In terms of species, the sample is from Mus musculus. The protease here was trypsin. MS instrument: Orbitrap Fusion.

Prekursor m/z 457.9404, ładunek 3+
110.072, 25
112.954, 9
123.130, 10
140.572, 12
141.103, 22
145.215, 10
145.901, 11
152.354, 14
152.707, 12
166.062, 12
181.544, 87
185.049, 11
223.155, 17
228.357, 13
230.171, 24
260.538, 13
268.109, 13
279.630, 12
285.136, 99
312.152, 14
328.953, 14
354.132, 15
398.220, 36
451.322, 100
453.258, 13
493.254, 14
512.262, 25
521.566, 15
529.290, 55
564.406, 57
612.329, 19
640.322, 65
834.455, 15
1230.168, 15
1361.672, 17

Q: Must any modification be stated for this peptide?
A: Yes, specifically a TMTpro tag on K9.

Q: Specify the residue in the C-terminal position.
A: Residue: lysine (K).

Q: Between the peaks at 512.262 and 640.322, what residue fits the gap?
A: The observed gap, 128.060, agrees with the residue mass of glutamine (Q), 128.059.

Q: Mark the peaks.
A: 451.32 is y(1), 564.41 is y(2), 285.14 is b(2), 398.22 is b(3), 512.26 is b(4), 640.32 is b(5), 312.15 is b(5)-NH3++, 612.33 is a(5), 493.25 is HINQ internal, 110.07 is imm(H)

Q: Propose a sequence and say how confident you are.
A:
1. FHINQPALK[+304.2071]	0.99

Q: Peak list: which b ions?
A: b2, b3, b4 and b5.

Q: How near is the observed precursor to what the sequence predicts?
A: The theoretical m/z is 457.9404, which gives an error of -0.1 ppm.

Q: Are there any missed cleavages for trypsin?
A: No.